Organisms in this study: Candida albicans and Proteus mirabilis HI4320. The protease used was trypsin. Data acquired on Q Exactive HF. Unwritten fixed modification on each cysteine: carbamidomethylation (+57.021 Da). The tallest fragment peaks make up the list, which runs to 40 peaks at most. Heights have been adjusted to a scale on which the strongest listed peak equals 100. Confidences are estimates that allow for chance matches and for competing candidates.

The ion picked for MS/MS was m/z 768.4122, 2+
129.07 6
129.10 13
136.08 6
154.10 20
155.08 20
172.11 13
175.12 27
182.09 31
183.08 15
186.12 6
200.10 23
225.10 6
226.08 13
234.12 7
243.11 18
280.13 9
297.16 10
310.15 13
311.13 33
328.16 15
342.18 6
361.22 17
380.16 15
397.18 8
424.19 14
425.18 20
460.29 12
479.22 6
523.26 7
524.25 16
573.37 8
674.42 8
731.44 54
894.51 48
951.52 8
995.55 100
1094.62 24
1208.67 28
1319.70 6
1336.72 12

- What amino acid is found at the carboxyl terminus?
  R (arginine).

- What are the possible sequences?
  QAQNVTYGTIVSVR
P(correct): 0.99

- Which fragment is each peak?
  175.12 (y(1) +R); 361.22 (y(3) +SV); 460.29 (y(4) +V); 573.37 (y(5) +I); 674.42 (y(6) +T); 731.44 (y(7) +G); 894.51 (y(8) +Y); 995.55 (y(9) +T); 1094.62 (y(10) +V); 1208.67 (y(11) +N); 1336.72 (y(12) +Q); 200.10 (b(2) +QA); 328.16 (b(3) +Q); 1319.70 (y(12)-NH3); 182.09 (b(2)-H2O); 183.08 (b(2)-NH3); 310.15 (b(3)-H2O); 311.13 (b(3)-NH3); 424.19 (b(4)-H2O); 425.18 (b(4)-NH3); 523.26 (b(5)-H2O); 524.25 (b(5)-NH3); 172.11 (a(2)); 243.11 (internal-QN); 342.18 (internal-QNV); 136.08 (immonium Y)

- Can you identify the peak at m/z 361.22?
  The peak at m/z 361.22 belongs to y(3), i.e. the last 3 residues (SVR), charge 1+.